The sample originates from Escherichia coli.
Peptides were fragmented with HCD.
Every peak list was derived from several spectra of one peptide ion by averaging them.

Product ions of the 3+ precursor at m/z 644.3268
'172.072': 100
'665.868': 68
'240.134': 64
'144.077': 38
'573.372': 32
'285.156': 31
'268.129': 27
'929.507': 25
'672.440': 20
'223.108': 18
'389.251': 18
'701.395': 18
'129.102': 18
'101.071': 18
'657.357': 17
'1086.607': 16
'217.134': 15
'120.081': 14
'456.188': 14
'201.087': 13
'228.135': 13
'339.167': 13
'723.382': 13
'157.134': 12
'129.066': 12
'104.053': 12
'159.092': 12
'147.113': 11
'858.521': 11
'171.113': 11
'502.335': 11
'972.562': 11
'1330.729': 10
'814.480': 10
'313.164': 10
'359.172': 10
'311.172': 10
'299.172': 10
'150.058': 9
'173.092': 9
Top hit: QLAE(co2)DPFNNWVALNKK [99%]
Molecular formula: C87H131N23O27
Backbone bonds with an ion: 10 of 15
From protein: Small ribosomal subunit protein bS1 (rpsA, P0AG67)
Taxon: Escherichia coli
Matched peaks:
101.07: a(1)
120.08: imm. F
129.10: y(1)-H2O
147.11: y(1)
159.09: imm. W
299.17: internal-ALN
359.17: internal-PFN
389.25: y(3)
502.34: y(4)
573.37: y(5)
657.36: y(11)-NH3 2+
665.87: y(11) 2+
672.44: y(6)
723.38: y(12) 2+
858.52: y(7)
972.56: y(8)
1086.61: y(9)
1330.73: y(11)